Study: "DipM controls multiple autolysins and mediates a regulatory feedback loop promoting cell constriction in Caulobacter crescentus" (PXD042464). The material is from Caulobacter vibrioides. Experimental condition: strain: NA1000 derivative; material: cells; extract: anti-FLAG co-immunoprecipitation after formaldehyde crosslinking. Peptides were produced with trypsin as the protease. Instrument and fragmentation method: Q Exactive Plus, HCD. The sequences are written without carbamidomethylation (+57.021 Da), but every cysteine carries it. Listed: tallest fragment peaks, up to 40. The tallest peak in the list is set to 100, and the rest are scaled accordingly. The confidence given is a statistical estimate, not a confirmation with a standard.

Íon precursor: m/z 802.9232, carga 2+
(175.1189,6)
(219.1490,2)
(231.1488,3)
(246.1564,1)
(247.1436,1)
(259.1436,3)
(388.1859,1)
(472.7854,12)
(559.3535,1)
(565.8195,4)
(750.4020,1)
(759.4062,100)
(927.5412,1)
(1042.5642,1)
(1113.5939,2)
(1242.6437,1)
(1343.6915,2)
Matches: no reliable match